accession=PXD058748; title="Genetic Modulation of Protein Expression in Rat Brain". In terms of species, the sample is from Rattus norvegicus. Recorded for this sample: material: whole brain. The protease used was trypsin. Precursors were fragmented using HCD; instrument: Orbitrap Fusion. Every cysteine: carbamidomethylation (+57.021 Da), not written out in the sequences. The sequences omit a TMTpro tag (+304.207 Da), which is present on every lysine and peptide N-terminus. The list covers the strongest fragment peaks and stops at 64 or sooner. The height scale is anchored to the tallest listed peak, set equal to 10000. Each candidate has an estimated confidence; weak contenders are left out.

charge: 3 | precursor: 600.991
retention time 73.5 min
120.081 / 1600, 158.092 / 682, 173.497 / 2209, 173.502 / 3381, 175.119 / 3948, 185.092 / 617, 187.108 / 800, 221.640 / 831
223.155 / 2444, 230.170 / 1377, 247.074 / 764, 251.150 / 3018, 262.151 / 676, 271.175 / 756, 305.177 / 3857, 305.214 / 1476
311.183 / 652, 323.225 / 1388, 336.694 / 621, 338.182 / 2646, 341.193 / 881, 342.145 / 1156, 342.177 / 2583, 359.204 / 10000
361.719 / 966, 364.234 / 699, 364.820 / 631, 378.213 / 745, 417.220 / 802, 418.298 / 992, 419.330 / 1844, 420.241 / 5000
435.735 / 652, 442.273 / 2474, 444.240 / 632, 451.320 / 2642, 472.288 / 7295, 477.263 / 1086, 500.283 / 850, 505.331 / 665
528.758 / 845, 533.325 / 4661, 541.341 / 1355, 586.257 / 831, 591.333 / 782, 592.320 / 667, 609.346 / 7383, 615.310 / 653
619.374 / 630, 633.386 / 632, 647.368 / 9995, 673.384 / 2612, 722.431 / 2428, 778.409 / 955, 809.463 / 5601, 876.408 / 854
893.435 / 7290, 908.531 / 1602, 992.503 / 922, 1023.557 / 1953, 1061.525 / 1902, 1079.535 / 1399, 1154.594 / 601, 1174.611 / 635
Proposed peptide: DLNMDVSLHLPSR (99%)
Mods: only the fixed ones
Chemical formula: C71[13C]7H130N20[15N]2O24S
Theoretical neutral mass: 1799.9525 Da
Bonds covered: 12 of 12
Matched peaks:
* 158.092 = y1-NH3
* 175.119 = y1
* 185.092 = PS internal
* 187.108 = VS internal
* 223.155 = LH-CO internal
* 247.074 = MD internal
* 251.150 = LH internal
* 262.151 = y2
* 305.177 = y5^2
* 305.214 = whole tag
* 338.182 = SLH internal
* 341.193 = y3-H2O
* 342.177 = y3-NH3
* 359.204 = y3
* 361.719 = y6^2
* 364.234 = LHL internal
* 420.241 = b1
* 472.288 = y4
* 505.331 = a2
* 533.325 = b2
* 591.333 = y5-H2O
* 592.320 = y5-NH3
* 609.346 = y5
* 619.374 = a3
* 647.368 = b3
* 722.431 = y6
* 778.409 = b4
* 809.463 = y7
* 876.408 = b5-NH3
* 893.435 = b5
* 908.531 = y8
* 992.503 = b6
* 1023.557 = y9
* 1061.525 = b7-H2O
* 1079.535 = b7
* 1154.594 = y10
* 1174.611 = b8-H2O